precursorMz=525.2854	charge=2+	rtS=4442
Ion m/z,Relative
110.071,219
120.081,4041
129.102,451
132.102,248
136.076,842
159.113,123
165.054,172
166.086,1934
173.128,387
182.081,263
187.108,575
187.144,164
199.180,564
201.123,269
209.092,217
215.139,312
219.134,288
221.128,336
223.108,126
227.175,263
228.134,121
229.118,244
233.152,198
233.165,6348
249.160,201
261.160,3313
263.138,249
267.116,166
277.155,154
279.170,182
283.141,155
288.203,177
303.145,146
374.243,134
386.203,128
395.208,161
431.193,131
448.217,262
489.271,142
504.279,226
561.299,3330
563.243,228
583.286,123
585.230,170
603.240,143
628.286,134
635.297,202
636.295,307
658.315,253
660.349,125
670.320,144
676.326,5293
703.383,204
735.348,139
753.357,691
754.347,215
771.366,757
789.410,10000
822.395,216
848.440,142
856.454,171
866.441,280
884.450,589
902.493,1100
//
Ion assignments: y1 +L at 132.10, y2 +R at 288.20, y4 +SE at 504.28, y5 +G at 561.30, y6 +D at 676.33, y7 +L at 789.41, y7^2+ at 395.21, y8 +L at 902.49, b2 +FL at 261.16, b3 +L at 374.24, b4 +D at 489.27, y6-H2O at 658.32, y7-H2O^2+ at 386.20, a2 at 233.17, internal LL-CO at 199.18, internal LD-CO at 201.12, internal LL at 227.18, internal LD at 229.12, immonium F at 120.08
Candidate: FLLDGSERL - 0.99
Modifications: none | Molecular formula: C47H76N12O15 | Calculated monoisotopic mass: 1048.5553 Da | Intensity explained: 73% | From protein: Collagen alpha-2(VI) chain (COL6A2, P12110) | Position in protein: 836-844 | Precursor neutral mass: 1048.556 Da

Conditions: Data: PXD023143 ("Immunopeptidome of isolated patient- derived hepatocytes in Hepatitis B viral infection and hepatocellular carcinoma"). The origin of the sample is Homo sapiens. Sample conditions: extract: HLA-I bound peptides (immunoprecipitation). Keep in mind that nobody digested this sample with a protease before measuring it. Instrument used: Orbitrap Fusion Lumos. Fragmentation used: HCD.